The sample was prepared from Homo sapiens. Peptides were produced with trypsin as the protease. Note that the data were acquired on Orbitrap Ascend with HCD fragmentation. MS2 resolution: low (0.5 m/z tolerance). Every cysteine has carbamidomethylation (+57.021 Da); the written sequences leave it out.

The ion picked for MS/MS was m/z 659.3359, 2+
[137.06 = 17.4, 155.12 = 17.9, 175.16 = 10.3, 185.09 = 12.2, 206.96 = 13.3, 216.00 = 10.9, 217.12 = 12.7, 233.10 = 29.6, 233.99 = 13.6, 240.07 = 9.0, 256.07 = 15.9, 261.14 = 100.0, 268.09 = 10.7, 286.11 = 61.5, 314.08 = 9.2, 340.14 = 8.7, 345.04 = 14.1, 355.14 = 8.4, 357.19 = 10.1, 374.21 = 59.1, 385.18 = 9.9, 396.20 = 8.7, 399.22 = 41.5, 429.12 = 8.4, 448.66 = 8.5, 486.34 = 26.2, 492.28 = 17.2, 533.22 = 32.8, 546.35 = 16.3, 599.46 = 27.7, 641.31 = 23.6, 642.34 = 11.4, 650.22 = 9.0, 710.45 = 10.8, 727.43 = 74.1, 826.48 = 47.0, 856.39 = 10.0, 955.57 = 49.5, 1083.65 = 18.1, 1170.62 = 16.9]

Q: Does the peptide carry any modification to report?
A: Yes. To be listed: a heavy SILAC label on R11.

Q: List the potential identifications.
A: FSQEVQITEAR(+10) (prob. 99%)

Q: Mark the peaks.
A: 185.09 -> y1; 217.12 -> b2-H2O; 256.07 -> y2; 385.18 -> y3; 486.34 -> y4; 492.28 -> b4; 599.46 -> y5; 650.22 -> parent-H2O++; 710.45 -> y6-NH3; 727.43 -> y6; 826.48 -> y7; 955.57 -> y8; 1083.65 -> y9; 1170.62 -> y10

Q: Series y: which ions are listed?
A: y1, y2, y3, y4, y5, y6, y7, y8, y9 and y10.

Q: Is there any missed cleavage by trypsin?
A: No missed cleavages.